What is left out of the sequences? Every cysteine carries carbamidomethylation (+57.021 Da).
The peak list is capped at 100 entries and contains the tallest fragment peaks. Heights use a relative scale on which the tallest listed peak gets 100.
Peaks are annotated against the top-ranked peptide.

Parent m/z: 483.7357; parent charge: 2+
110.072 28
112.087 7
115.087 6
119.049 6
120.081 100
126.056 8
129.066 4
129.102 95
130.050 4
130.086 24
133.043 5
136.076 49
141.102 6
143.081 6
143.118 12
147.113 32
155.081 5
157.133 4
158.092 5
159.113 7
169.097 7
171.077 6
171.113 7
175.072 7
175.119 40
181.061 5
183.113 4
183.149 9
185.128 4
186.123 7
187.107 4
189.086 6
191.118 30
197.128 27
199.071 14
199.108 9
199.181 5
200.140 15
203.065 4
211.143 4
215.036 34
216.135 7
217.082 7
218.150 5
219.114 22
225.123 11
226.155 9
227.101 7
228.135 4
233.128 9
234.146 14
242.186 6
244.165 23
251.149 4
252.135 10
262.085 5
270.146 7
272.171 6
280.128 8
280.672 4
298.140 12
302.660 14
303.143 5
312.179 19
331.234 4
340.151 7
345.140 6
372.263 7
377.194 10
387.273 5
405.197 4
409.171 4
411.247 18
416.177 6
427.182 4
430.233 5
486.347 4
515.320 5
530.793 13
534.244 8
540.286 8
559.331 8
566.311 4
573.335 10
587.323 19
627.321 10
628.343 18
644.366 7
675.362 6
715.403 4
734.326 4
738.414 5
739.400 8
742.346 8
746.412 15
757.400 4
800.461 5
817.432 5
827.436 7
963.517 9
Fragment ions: [(175.12, "y1 +R"), (312.18, "y2 +H"), (411.25, "y3 +V"), (540.29, "y4 +E"), (627.32, "y5 +S"), (742.35, "y6 +D"), (225.12, "b2 +[-17.0265]-QL"), (340.15, "b3 +D"), (427.18, "b4 +S"), (158.09, "y1-NH3"), (409.17, "b4-H2O"), (197.13, "a2"), (110.07, "imm H"), (112.09, "imm R-NH3")]
Candidate peptides: {"[-17.0265]-QLDSEVHR": 0.99}
Modified residues: cyclisation to pyroglutamate on the N-terminus
Formula: C40H63N13O15
Share of listed intensity explained: 17%
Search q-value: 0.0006
Protein's organism: Brachypodium distachyon
Neutral mass: 965.457 Da

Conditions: The sample was obtained from Brachypodium distachyon. Experimental condition: material: leaf; health: healthy; extract: co-immunoprecipitation eluate, in-gel trypsin digest. Digestion of the proteins employed trypsin. Fragmentation: HCD; instrument: Q Exactive HF.